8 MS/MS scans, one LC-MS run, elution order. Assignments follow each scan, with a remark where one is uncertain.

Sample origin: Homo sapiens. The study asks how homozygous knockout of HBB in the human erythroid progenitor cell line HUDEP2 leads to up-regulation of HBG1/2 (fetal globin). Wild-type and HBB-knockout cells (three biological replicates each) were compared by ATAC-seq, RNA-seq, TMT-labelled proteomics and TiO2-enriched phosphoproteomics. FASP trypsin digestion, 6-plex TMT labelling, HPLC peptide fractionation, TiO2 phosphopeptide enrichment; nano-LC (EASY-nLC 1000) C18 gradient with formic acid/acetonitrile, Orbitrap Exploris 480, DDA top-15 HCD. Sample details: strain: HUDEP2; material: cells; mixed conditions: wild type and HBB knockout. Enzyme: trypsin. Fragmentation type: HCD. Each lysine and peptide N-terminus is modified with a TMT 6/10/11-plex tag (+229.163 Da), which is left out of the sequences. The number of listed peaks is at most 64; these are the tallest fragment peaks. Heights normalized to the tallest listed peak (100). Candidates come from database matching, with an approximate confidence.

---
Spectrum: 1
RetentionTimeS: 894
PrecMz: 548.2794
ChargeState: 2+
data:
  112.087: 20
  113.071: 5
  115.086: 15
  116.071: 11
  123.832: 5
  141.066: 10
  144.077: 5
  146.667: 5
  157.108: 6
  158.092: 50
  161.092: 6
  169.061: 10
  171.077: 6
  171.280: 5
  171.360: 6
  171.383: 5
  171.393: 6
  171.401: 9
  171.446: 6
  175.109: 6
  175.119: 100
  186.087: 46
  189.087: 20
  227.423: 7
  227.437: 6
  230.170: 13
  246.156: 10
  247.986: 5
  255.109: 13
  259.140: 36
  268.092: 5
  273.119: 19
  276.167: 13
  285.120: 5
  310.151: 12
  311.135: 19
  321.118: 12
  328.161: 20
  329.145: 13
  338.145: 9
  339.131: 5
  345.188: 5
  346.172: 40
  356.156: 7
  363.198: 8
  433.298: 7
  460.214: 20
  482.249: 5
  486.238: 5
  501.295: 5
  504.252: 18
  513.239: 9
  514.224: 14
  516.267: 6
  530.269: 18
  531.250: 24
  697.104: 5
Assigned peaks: -
Ranking: no peptide assigned
Measured neutral mass: 1094.544 Da

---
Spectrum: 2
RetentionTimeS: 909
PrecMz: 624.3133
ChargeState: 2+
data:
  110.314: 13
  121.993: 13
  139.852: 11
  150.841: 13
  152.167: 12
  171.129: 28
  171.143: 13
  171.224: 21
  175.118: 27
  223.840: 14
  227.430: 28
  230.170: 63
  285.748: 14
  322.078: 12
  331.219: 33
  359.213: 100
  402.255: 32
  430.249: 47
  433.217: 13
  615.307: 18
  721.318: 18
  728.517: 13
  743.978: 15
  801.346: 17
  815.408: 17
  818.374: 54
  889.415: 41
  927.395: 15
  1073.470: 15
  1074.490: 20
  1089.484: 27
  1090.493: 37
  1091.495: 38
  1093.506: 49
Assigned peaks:
y1+ 175.118
y4+ 433.217
y7+ 721.318
y8+ 818.374
y9+ 889.415
b1+ 359.213
b2+ 430.249
b6+ 815.408
y8-NH3+ 801.346
a1+ 331.219
a2+ 402.255
prec-H2O++ 615.307
tag ion 230.170
Ranking:
#1 EAPSSNSGNR	likely
Measured neutral mass: 1246.612 Da

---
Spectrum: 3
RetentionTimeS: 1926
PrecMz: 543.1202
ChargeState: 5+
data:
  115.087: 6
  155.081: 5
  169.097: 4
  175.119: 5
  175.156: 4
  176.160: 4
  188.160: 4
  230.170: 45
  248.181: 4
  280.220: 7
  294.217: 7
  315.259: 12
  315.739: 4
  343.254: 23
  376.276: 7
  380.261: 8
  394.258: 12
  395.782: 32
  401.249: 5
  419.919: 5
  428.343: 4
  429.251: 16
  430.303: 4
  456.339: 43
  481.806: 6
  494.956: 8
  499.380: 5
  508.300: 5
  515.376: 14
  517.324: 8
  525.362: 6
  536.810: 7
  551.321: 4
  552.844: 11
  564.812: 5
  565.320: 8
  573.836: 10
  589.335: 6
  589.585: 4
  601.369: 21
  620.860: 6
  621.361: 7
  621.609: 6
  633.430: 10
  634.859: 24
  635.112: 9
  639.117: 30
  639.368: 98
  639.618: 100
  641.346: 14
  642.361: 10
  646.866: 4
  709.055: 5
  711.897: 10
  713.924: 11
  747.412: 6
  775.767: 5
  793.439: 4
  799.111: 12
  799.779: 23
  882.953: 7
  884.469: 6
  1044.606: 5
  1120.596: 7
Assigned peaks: -
Ranking: not identified
Measured neutral mass: 2710.565 Da

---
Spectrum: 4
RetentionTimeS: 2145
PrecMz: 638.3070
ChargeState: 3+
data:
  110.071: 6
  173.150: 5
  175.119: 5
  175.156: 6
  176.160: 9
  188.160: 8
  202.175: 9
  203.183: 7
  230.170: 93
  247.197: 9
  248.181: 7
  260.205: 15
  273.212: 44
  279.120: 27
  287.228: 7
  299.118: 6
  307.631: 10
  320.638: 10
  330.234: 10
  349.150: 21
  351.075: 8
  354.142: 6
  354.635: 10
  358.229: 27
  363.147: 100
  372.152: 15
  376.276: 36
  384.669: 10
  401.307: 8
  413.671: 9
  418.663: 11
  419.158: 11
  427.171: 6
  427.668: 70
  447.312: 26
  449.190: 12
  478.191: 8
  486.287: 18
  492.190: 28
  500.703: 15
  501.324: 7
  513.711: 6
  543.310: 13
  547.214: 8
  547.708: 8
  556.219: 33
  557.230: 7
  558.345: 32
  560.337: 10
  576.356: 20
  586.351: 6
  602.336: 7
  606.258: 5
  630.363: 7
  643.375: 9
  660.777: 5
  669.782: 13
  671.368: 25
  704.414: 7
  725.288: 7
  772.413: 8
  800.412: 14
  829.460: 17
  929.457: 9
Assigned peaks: -
Ranking: unidentified
Measured neutral mass: 1911.899 Da

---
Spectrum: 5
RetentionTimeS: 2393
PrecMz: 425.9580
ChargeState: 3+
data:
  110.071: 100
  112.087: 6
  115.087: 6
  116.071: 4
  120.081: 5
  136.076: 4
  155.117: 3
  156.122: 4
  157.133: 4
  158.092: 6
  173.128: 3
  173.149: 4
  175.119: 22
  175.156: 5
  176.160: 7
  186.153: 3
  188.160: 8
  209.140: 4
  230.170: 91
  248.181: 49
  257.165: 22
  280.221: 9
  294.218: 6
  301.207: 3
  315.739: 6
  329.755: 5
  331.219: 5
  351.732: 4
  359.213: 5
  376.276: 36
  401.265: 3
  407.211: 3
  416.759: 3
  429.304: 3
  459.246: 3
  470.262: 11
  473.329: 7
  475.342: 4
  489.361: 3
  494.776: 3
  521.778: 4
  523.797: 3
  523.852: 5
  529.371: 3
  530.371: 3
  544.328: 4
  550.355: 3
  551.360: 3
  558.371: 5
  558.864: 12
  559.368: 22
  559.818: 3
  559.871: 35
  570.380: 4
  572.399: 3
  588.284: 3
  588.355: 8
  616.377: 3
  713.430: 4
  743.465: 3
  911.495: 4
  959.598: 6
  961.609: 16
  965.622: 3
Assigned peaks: -
Ranking: none found
Measured neutral mass: 1274.852 Da

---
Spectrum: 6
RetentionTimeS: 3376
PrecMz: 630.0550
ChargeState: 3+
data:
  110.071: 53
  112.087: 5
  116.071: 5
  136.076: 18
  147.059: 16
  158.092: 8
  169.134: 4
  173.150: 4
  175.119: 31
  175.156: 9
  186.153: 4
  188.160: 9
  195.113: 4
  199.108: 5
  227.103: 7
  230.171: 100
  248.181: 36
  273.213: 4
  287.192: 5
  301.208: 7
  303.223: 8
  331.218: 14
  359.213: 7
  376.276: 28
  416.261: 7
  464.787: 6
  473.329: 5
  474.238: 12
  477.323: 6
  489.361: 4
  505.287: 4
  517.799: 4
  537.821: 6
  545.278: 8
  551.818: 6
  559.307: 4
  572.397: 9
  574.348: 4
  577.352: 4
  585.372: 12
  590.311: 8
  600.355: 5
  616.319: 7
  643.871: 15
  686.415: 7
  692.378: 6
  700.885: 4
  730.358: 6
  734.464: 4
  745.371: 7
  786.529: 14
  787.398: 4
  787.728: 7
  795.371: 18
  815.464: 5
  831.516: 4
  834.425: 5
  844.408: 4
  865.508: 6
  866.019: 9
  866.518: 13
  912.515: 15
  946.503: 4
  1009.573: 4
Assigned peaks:
y1+ 376.276
y2+ 489.361
y5+ 786.529
y6++ 572.397
b1+ 301.208
b5+ 616.319
b6+ 745.371
b7++ 551.818
a1+ 273.213
tag ion 230.171
Ranking:
#1 AGGNSEKPTVLK	probable
Chemical formula: C75[13C]12H149N18[15N]3O24
From protein: Solute carrier family 45 member 4 (SLC45A4, Q5BKX6)
Residues: 740-751
Taxon: Homo sapiens
Measured neutral mass: 1887.143 Da

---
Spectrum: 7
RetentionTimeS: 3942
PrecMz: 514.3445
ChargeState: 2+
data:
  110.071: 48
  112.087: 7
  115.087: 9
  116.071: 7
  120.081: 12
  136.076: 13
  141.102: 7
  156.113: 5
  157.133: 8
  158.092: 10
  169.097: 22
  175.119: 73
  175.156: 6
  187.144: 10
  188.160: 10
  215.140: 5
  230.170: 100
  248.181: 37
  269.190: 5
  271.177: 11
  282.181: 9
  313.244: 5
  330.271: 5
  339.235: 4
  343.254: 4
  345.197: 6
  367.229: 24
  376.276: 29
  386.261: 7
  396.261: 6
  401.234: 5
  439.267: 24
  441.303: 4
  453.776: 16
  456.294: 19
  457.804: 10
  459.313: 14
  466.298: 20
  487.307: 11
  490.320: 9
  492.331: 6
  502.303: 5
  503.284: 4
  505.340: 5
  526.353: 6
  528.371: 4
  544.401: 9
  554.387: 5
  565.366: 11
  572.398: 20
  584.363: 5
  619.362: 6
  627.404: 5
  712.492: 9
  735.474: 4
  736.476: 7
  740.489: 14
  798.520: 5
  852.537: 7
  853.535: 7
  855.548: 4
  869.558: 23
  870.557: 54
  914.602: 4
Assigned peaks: -
Ranking: unknown
Measured neutral mass: 1026.674 Da

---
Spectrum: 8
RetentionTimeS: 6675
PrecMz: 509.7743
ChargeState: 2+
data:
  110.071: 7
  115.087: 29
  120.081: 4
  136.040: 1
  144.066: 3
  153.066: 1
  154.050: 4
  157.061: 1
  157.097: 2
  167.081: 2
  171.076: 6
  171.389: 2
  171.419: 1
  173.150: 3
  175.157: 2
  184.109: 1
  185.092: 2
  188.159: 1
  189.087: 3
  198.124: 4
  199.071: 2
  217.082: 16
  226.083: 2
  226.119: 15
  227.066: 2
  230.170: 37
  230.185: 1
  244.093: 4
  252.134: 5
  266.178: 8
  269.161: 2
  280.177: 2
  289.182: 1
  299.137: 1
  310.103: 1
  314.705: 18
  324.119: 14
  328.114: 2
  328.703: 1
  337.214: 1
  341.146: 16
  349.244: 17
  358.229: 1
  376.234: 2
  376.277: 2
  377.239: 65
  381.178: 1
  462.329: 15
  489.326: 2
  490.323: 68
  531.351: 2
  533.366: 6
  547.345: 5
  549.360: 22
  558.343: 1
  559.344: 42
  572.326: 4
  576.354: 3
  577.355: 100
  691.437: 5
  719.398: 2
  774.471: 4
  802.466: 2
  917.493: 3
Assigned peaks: -
Ranking: no peptide assigned
Measured neutral mass: 1017.534 Da